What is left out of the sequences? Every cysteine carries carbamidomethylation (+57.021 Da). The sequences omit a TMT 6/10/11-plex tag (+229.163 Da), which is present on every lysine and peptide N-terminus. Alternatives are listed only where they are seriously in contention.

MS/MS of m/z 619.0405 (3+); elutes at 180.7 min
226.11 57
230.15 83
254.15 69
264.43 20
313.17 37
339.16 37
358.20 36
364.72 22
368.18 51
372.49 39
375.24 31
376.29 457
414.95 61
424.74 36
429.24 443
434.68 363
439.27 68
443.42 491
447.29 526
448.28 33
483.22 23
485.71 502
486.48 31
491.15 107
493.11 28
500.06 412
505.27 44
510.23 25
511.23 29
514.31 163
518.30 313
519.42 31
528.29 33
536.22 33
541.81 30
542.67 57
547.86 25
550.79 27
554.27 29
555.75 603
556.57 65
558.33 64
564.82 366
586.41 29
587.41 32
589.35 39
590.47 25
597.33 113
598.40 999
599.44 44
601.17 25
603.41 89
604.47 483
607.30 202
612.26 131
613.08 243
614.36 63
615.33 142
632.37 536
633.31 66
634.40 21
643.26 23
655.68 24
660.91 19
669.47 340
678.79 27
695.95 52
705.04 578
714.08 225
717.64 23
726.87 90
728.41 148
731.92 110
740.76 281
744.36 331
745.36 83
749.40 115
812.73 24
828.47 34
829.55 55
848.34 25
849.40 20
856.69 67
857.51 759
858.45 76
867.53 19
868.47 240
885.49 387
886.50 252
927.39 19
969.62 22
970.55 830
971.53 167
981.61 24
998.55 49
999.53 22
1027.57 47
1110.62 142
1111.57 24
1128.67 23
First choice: QSLGELIGT[Dehydrated]LNAAK - good, 90%
PTMs: dehydration on T9 | Precursor error: +0.9 ppm | Explained intensity: 65% | Taxon: Homo sapiens
Peak identities:
m/z 376.29: y1
m/z 429.24: y2-18
m/z 443.42: y7^2+
m/z 447.29: y2
m/z 448.28: y2 M+1
m/z 485.71: b7^2+
m/z 500.06: y8^2+
m/z 514.31: b8^2+
m/z 518.30: y3
m/z 519.42: y3 M+1
m/z 555.75: b9^2+
m/z 558.33: b3
m/z 597.33: b4-18
m/z 603.41: b10-18^2+
m/z 613.08: prec-18^3+
m/z 614.36: y4-18
m/z 615.33: b4
m/z 632.37: y4
m/z 633.31: y4 M+1
m/z 669.47: b11^2+
m/z 705.04: b12^2+
m/z 728.41: y5-17
m/z 744.36: b5
m/z 749.40: y13^2+
m/z 828.47: y6
m/z 857.51: b6
m/z 858.45: b6 M+1
m/z 867.53: y7-18
m/z 868.47: y7-17
m/z 885.49: y7
m/z 886.50: y7 M+1
m/z 970.55: b7
m/z 971.53: b7 M+1
m/z 998.55: y8
m/z 999.53: y8 M+1
m/z 1027.57: b8
m/z 1110.62: b9
m/z 1111.57: b9 M+1

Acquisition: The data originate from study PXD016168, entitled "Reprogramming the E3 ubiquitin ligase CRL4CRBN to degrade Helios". The sample material stems from Homo sapiens. Sample details: run type: fraction series; strain: Jurkat; material: cells; health: T-cell acute lymphoblastic leukemia cell line; time: 4 hours; tmt channels: vehicle (DMSO) x3, ALV1 1 µM, ALV2 1 µM; fraction: 5. Digestion of the proteins employed trypsin. MS instrument: Orbitrap Fusion Lumos | fragmentation: CID. Fragment m/z values are accurate only to about 0.5.